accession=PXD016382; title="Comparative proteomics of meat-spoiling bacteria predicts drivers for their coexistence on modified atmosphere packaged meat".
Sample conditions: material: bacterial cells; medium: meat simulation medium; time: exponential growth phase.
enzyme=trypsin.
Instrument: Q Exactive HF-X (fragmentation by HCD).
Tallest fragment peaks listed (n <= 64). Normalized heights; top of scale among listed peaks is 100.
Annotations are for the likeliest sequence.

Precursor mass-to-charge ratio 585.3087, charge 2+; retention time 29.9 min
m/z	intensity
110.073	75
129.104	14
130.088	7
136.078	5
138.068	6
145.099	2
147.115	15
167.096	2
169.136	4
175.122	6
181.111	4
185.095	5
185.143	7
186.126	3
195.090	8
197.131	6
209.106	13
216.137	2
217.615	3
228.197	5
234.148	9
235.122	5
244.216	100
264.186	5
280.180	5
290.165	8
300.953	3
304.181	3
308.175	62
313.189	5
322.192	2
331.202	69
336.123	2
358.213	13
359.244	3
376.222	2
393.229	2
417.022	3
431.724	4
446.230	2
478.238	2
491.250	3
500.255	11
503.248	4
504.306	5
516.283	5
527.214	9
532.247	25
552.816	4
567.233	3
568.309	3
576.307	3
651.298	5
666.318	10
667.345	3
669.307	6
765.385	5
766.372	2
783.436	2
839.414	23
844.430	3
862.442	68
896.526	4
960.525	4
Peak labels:
mz,ion
110.073,immonium H
129.104,y1-H2O
130.088,y1-NH3
136.078,immonium Y
147.115,y1
167.096,int. GH-CO
169.136,int. PV-CO
185.095,int. PS
195.090,int. GH
197.131,int. PV
216.137,y2-H2O
234.148,y2
235.122,int. HP
280.180,a3
290.165,b3-H2O
308.175,b3
313.189,y3-H2O
331.202,y3
336.123,int. YGD
431.724,y8^2
446.230,y4
491.250,y9-H2O^2
500.255,y9^2
503.248,y5
532.247,int. PVYGD
576.307,prec-H2O^2
666.318,y6
765.385,y7
839.414,b8
844.430,y8-H2O
862.442,y8
What it could be:
#1 LGHPVYGDPSK, very strong
Modified residues: none | Molecular formula: C53H80N14O16 | Precursor error: +13.0 ppm | Share of listed intensity explained: 66% | Backbone bonds with an ion: 9 of 10 | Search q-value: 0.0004 | Precursor neutral mass: 1168.603 Da | Residues the ladder does not order: L1-G2